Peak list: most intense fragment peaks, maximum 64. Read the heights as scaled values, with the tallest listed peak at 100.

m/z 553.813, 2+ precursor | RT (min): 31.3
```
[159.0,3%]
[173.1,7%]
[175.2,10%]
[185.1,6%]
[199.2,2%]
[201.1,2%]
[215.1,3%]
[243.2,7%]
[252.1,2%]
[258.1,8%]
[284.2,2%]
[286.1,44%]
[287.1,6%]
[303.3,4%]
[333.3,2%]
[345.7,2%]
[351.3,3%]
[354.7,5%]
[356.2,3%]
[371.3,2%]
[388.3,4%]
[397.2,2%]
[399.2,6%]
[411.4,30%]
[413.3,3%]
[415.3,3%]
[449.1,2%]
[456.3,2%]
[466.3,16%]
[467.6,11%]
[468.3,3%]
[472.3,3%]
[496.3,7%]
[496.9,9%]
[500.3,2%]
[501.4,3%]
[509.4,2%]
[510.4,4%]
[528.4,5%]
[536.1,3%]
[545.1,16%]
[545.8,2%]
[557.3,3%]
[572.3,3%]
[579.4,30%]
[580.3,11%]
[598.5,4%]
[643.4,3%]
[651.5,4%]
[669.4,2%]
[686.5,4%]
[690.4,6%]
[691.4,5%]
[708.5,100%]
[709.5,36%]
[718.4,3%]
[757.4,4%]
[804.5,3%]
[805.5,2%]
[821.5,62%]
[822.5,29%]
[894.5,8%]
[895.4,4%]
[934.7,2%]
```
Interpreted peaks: y1 175.2; y2 303.3; y3 466.3; y4 579.4; y5 708.5; y6 821.5; y6++ 411.4; y7 934.7; b2 173.1; b3 286.1; b4 399.2; b5 528.4; y5-H2O 690.4; a3 258.1; a4 371.3; a5 500.3; parent-H2O++ 545.1; y4 iso1 580.3; y5 iso1 709.5; y6 iso1 822.5
Best match: DGLIEIYKR 99%
Elemental formula: C50H83N13O15; Monoisotopic mass: 1105.6132 Da; Residues the ladder does not order: D1-G2

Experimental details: An anaerobic enrichment culture dominated by Acetobacterium wieringae (with a minor Comamonas sp.) was grown on H2/bicarbonate with or without isoprene to find proteins involved in isoprene reduction to methylbutene. Label-free comparative metaproteomics of replicate cultures from both conditions was combined with metagenome-assembled genomes. Conditions of this sample: organism: enrichment culture (Acetobacterium wieringae and Comamonas sp.); material: cells; medium: H2/bicarbonate minimal medium; treatment: isoprene; time: 10 days. Enzyme: trypsin. For these measurements the instrument was Orbitrap Fusion Lumos and fragmentation was done by HCD. Fragments were measured at unit resolution, so match them within 0.5 m/z.